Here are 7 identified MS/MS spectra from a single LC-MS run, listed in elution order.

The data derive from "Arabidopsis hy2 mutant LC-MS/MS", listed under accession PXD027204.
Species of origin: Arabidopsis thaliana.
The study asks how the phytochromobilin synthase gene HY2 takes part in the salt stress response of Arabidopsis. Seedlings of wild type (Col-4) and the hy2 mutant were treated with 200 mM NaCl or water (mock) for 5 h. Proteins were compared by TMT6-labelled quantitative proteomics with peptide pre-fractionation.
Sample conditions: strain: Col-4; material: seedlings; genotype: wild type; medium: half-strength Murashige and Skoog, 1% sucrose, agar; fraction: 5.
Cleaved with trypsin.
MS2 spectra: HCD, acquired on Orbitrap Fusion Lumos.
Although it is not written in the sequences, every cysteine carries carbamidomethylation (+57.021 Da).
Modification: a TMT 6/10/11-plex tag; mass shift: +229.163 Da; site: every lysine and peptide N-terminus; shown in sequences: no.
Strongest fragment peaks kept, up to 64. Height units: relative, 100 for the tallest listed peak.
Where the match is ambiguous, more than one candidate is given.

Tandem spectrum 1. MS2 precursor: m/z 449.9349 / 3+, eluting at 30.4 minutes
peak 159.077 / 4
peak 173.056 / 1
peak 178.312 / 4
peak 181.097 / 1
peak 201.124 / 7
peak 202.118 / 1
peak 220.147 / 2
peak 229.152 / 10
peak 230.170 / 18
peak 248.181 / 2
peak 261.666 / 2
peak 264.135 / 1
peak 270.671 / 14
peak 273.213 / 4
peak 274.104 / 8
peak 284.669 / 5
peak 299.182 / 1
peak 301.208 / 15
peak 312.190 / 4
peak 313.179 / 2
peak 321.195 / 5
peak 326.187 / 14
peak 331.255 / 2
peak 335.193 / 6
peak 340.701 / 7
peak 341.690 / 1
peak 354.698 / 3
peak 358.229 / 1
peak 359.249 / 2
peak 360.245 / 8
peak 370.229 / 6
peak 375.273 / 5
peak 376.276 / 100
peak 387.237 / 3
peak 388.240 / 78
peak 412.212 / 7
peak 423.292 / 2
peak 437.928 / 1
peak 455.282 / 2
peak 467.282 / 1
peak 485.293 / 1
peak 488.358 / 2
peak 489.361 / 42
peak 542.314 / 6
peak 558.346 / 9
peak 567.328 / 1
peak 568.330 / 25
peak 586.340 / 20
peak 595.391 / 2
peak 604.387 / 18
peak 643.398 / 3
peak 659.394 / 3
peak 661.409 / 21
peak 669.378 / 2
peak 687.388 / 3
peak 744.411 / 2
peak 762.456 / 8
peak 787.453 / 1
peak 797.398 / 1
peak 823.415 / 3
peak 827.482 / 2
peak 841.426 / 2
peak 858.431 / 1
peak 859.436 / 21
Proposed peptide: ASPTTGDIK
P(correct): 99%
Molecular formula: C53[13C]8H104N12[15N]2O19 | Theoretical neutral mass: 1346.7811 Da | Intensity explained: 76%
Fragment annotation: 159.077: internal-TG | 173.056: internal-GD | 230.170: intact tag | 273.213: a1 | 274.104: internal-TGD | 301.208: b1 | 359.249: y1-17 | 360.245: a2 | 370.229: b2-18 | 376.276: y1 | 388.240: b2 | 467.282: b3-18 | 485.293: b3 | 489.361: y2 | 558.346: a4 | 568.330: b4-18 | 586.340: b4 | 604.387: y3 | 643.398: y4-18 | 659.394: a5 | 661.409: y4 | 669.378: b5-18 | 687.388: b5 | 744.411: b6 | 762.456: y5 | 841.426: b7-18 | 859.436: b7

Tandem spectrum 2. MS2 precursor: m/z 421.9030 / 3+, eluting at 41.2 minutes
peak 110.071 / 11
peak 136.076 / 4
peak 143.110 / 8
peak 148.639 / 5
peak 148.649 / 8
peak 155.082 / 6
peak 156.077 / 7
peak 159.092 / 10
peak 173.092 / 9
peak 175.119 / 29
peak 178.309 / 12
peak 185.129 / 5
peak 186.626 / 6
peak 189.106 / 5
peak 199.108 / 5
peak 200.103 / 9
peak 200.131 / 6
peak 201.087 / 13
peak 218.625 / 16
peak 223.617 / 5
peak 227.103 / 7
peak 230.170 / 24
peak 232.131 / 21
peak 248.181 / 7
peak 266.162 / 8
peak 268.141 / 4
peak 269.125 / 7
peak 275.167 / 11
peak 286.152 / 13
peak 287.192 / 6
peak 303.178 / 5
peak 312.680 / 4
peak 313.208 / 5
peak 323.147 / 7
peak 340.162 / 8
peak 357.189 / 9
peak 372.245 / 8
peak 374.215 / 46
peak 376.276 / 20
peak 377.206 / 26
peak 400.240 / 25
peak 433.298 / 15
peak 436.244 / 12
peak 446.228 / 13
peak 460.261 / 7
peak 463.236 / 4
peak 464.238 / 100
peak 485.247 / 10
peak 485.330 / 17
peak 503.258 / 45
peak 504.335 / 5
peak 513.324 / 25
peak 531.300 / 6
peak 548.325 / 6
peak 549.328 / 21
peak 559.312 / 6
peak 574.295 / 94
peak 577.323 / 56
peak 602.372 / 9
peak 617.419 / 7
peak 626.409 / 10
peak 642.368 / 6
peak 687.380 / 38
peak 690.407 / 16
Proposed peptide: M(+15.99)SLLAEAQR
P(correct): 99%
Molecular formula: C50[13C]4H95N14[15N]O17S | Theoretical neutral mass: 1262.6856 Da | Intensity explained: 67%
Fragment annotation: 173.092: internal-AE-28 | 175.119: y1 | 185.129: internal-LA | 200.103: internal-AQ | 201.087: internal-AE | 230.170: intact tag | 286.152: y2-17 | 303.178: y2 | 357.189: y3-17 | 374.215: y3 | 377.206: b1 | 400.240: b2-64 | 436.244: a2 | 446.228: b2-18 | 464.238: b2 | 485.247: y4-18 | 503.258: y4 | 513.324: b3-64 | 549.328: a3 | 559.312: b3-18 | 574.295: y5 | 577.323: b3 | 626.409: b4-64 | 687.380: y6 | 690.407: b4

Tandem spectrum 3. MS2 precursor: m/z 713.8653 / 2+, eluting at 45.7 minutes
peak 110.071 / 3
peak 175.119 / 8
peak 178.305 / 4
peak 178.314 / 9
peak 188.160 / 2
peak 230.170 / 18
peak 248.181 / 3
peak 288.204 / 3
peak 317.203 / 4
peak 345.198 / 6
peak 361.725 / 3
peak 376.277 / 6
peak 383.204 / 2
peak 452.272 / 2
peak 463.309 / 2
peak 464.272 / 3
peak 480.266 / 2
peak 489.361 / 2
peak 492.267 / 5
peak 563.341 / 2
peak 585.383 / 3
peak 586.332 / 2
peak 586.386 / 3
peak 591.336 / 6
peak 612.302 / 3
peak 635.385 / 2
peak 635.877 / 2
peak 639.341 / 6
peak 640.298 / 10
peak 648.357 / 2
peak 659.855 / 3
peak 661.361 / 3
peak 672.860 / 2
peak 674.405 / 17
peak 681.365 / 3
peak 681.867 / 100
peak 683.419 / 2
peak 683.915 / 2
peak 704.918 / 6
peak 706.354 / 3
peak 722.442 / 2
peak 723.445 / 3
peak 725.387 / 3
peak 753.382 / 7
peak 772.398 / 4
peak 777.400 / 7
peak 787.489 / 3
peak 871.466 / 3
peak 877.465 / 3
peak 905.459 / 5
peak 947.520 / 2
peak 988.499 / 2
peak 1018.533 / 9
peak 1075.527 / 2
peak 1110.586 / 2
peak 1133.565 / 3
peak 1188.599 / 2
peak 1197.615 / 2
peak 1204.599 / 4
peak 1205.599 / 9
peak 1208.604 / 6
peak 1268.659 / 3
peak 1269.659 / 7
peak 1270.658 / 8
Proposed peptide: DFVGEQM(+15.99)SLR
P(correct): 90%
Molecular formula: C58[13C]4H100N15[15N]O20S | Theoretical neutral mass: 1425.7125 Da | Intensity explained: 52%
Fragment annotation: 175.119: y1 | 230.170: intact tag | 288.204: y2 | 317.203: a1 | 345.198: b1 | 464.272: a2 | 492.267: b2 | 563.341: a3 | 586.332: y5-64 | 591.336: b3 | 648.357: b4 | 681.867: prec-64(2+) | 772.398: y7-64 | 777.400: b5 | 871.466: y8-64 | 877.465: a6 | 905.459: b6 | 988.499: b7-64 | 1018.533: y9-64 | 1075.527: b8-64

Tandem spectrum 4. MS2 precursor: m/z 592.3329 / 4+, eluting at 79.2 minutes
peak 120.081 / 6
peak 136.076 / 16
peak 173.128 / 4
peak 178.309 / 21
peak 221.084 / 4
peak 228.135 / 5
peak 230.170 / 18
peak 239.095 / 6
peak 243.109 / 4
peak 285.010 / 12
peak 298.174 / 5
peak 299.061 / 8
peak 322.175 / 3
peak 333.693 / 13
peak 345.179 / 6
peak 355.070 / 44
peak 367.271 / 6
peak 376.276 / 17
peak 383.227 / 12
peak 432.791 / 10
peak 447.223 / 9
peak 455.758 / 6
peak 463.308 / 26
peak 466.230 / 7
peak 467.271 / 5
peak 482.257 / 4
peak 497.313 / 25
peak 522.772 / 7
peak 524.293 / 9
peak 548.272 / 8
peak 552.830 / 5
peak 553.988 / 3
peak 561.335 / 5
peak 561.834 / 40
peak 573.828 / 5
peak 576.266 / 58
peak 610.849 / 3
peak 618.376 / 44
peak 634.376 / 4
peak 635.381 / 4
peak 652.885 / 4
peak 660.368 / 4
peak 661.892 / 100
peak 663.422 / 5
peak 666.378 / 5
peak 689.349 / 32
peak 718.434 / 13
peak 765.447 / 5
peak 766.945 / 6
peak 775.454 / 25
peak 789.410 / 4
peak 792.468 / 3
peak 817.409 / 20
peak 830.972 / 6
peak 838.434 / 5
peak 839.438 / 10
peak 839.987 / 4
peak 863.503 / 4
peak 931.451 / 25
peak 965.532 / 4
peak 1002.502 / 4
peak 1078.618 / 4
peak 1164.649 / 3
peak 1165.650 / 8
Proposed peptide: GCELQNLSLEEMKK
P(correct): 99%
Molecular formula: C93[13C]12H179N22[15N]3O31S2 | Theoretical neutral mass: 2365.2954 Da | Intensity explained: 61%
Fragment annotation: 228.135: internal-NL | 230.170: intact tag | 243.109: internal-QN | 367.271: y2(2+) | 376.276: y1 | 432.791: y3(2+) | 447.223: b2 | 497.313: y4(2+) | 548.272: a3 | 552.830: y5-18(2+) | 561.834: y5(2+) | 576.266: b3 | 618.376: y6(2+) | 652.885: y7-18(2+) | 661.892: y7(2+) | 689.349: b4 | 718.434: y8(2+) | 766.945: y9-17(2+) | 775.454: y9(2+) | 789.410: a5 | 817.409: b5 | 830.972: y10-17(2+) | 931.451: b6
Apparently also in the isolation window: DHLAVFAESLSK, charge 3, m/z 592.34; its peaks: 463.308: y2 | 482.257: b2 | 663.422: y4 | 666.378: b4 | 765.447: b5 | 792.468: y5 | 863.503: y6

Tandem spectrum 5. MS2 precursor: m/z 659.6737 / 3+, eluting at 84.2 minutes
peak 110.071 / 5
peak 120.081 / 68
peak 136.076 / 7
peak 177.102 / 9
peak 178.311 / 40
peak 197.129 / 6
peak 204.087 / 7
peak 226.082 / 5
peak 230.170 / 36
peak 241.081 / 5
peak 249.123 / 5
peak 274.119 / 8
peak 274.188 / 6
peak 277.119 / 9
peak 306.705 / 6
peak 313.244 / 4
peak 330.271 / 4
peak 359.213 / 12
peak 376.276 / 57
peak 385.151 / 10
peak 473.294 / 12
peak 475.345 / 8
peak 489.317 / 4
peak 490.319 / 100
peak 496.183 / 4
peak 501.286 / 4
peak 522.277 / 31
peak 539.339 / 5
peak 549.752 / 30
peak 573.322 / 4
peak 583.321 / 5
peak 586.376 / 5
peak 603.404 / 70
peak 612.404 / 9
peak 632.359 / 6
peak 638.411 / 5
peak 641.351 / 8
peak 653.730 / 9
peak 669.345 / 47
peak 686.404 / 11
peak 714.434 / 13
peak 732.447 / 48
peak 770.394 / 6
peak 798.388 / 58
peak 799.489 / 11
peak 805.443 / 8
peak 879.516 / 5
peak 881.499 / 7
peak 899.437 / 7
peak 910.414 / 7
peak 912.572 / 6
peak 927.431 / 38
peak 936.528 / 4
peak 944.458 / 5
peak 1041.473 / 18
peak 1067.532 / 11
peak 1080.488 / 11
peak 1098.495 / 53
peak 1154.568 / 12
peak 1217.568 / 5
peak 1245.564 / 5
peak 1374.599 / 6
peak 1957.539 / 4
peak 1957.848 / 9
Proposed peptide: EYFEENGFELNK
P(correct): 99%
Molecular formula: C85[13C]8H135N17[15N]2O28 | Theoretical neutral mass: 1975.9933 Da | Intensity explained: 71%
Fragment annotation: 120.081: immonium F | 136.076: immonium Y | 230.170: intact tag | 249.123: internal-FE-28 | 277.119: internal-FE | 359.213: b1 | 376.276: y1 | 473.294: y2-17 | 490.319: y2 | 522.277: b2 | 586.376: y3-17 | 603.404: y3 | 641.351: a3 | 669.345: b3 | 714.434: y4-18 | 732.447: y4 | 770.394: a4 | 798.388: b4 | 879.516: y5 | 899.437: a5 | 927.431: b5 | 936.528: y6 | 1041.473: b6 | 1080.488: b7-18 | 1098.495: b7 | 1217.568: a8 | 1245.564: b8 | 1374.599: b9

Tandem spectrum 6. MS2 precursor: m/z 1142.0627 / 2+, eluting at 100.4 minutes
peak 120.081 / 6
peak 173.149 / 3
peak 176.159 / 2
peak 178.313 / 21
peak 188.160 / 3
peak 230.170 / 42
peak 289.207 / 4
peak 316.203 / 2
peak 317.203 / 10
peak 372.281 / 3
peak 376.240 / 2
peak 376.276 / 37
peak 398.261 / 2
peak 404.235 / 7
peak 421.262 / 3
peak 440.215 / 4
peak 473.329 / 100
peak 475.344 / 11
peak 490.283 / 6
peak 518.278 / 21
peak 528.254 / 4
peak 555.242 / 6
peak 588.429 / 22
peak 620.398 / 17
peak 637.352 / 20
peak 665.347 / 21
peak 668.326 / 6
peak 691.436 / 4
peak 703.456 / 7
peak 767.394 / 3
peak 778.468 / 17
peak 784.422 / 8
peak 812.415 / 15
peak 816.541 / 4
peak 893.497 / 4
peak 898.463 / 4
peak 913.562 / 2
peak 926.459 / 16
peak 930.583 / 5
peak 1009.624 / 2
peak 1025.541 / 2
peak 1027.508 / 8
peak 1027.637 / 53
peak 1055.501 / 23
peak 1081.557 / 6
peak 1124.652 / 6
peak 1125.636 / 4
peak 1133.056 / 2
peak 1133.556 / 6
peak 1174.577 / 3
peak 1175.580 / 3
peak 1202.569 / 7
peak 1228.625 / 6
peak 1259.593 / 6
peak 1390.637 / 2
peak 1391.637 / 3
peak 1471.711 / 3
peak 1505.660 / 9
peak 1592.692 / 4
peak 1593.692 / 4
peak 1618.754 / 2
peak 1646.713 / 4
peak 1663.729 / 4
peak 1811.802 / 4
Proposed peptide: SSNFFNEFGMDSAFPK
P(correct): 99%
Molecular formula: C99[13C]8H153N21[15N]2O30S | Theoretical neutral mass: 2282.1083 Da | Intensity explained: 71%
Fragment annotation: 120.081: immonium F | 230.170: intact tag | 289.207: a1 | 317.203: b1 | 376.240: a2 | 376.276: y1 | 404.235: b2 | 473.329: y2 | 490.283: a3 | 518.278: b3 | 620.398: y3 | 637.352: a4 | 665.347: b4 | 691.436: y4 | 778.468: y5 | 784.422: a5 | 812.415: b5 | 893.497: y6 | 898.463: a6 | 926.459: b6 | 1027.508: a7 | 1055.501: b7 | 1081.557: y8 | 1133.056: prec-18(2+) | 1133.556: prec-17(2+) | 1174.577: a8 | 1175.580: a8 13C | 1202.569: b8 | 1228.625: y9 | 1259.593: b9 | 1390.637: b10 | 1391.637: b10 13C | 1471.711: y11 | 1505.660: b11 | 1592.692: b12 | 1593.692: b12 13C | 1646.713: b13-17 | 1663.729: b13

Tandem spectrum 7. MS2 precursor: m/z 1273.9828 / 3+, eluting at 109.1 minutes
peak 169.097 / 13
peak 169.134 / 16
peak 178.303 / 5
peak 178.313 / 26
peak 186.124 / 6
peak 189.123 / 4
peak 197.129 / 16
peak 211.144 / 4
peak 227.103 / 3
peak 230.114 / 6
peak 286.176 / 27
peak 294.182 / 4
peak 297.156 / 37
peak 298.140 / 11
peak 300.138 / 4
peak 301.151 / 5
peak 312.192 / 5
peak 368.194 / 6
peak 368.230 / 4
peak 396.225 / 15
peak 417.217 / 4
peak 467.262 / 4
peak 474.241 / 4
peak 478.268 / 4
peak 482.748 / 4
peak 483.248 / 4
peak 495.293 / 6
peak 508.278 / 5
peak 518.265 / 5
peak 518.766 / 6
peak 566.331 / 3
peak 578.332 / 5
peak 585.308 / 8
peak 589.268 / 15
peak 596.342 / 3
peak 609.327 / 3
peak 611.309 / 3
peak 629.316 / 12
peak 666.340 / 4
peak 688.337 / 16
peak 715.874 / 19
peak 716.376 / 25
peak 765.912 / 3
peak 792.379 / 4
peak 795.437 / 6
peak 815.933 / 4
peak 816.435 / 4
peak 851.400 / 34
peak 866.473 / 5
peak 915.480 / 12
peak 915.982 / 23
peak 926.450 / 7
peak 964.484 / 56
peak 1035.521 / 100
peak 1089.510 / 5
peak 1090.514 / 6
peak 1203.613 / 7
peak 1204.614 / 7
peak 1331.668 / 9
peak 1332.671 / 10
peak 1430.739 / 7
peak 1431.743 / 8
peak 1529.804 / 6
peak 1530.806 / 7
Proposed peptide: EDDVYIAPAQVVTQAAFVPEAPLTTTDYPAMPVA
P(correct): 90%
Molecular formula: C171[13C]4H268N37[15N]O55S | Theoretical neutral mass: 3818.9167 Da | Intensity explained: 71%
Fragment annotation: 169.097: internal-AP | 169.134: internal-VP-28 | 189.123: y2 | 197.129: internal-VP | 211.144: internal-PL | 227.103: internal-PE | 230.114: internal-TQ | 286.176: y3 | 294.182: internal-PLT-18 | 297.156: internal-PAQ | 298.140: internal-PEA | 300.138: internal-PAM | 301.151: internal-TQA | 312.192: internal-PLT | 368.194: internal-APAQ | 396.225: internal-PAQV | 417.217: y4 | 474.241: b2 | 495.293: internal-PAQVV | 508.278: internal-PEAPL | 585.308: y6 | 589.268: b3 | 596.342: internal-PAQVVT | 609.327: internal-PEAPLT | 629.316: internal-PLTTTD | 688.337: b4 | 851.400: b5 | 964.484: b6 | 1035.521: b7 | 1203.613: b9 | 1204.614: b9 13C | 1331.668: b10 | 1332.671: b10 13C | 1430.739: b11 | 1431.743: b11 13C | 1529.804: b12 | 1530.806: b12 13C